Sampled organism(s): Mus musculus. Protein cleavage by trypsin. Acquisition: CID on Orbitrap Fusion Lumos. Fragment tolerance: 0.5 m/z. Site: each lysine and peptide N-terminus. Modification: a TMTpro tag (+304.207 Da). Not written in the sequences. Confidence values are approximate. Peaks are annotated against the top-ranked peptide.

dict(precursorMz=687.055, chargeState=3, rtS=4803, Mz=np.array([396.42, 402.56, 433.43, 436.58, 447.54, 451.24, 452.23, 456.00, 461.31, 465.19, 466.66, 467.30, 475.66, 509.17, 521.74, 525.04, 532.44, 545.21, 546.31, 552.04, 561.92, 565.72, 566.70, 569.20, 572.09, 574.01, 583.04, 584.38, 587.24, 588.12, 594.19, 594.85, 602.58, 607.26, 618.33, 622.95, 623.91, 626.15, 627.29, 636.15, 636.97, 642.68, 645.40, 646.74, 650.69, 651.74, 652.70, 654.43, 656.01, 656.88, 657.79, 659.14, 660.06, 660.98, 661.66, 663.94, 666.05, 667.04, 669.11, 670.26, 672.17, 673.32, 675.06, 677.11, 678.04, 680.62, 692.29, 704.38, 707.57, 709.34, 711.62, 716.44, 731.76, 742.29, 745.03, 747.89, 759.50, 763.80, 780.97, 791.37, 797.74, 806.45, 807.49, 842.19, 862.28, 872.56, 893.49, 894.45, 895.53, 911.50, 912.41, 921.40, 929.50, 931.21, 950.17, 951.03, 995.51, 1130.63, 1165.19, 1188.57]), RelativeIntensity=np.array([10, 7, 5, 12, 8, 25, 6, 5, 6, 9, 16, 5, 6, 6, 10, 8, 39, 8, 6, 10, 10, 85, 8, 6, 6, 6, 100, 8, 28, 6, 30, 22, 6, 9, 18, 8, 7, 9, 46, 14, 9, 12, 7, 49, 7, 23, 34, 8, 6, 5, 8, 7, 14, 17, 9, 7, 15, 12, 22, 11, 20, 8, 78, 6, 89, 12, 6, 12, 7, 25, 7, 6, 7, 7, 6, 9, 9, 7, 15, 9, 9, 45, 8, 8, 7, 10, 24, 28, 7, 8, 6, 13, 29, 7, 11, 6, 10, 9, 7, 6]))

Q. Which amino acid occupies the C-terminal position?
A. Lysine, i.e. K.

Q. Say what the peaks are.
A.
- 451.24: y1+
- 652.70: y3+
- 709.34: y4+
- 872.56: y5+
- 929.50: y6+
- 465.19: y6++
- 521.74: y7++
- 627.29: y9++
- 806.45: b4+
- 1130.63: b7+
- 565.72: b7++
- 594.19: b8++
- 704.38: b10++
- 747.89: b11++
- 452.23: y1+ isotope
- 807.49: b4+ isotope

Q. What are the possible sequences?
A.
* QILM[Oxidation]PNIGYGSNK	near certain

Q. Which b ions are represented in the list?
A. b4, b7, b8, b10 and b11.